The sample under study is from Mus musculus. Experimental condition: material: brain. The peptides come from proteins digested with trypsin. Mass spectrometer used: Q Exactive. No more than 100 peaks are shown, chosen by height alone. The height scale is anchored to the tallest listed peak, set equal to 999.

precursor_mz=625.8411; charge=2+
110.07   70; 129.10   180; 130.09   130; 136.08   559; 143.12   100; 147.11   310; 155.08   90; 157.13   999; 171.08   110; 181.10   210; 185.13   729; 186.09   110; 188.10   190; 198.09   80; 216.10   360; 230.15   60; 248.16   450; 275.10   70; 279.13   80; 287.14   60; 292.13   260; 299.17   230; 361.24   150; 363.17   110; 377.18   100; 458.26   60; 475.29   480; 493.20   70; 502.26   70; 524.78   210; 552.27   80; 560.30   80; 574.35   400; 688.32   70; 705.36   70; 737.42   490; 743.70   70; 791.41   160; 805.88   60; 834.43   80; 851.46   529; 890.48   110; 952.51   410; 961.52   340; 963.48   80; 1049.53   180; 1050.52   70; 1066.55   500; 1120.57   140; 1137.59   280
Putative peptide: LANTNYVNITK - 99%
Mods: none | Error: +0.8 ppm | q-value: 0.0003 | From protein: Potassium voltage-gated channel subfamily A member 2 (Kcna2, P63141) | Location: 484-494 | Peptide ends: one end was not made by the enzyme | Residues the ladder does not order: none
Annotated peaks: 157.13 a2 | 185.13 b2 | 136.08 Imm-Y | 851.46 y7 | 1066.55 y9 | 737.42 y6 | 475.29 y4 | 248.16 y2 | 952.51 y8 | 574.35 y5 | 216.10 internal NT | 147.11 y1 | 1137.59 y10 | 299.17 b3 | 524.78 y9-H2O^2 | 188.10 internal NT-CO | 129.10 y1-H2O | 1049.53 y9-NH3 | 361.24 y3 | 1120.57 y10-NH3 | 130.09 y1-NH3 | 186.09 internal AN | 377.18 internal NYV | 198.09 internal NT-H2O | 560.30 y10-H2O^2 | 834.43 y7-NH3 | 493.20 internal NTNY | 230.15 y2-H2O | 287.14 internal ANT | 458.26 y4-NH3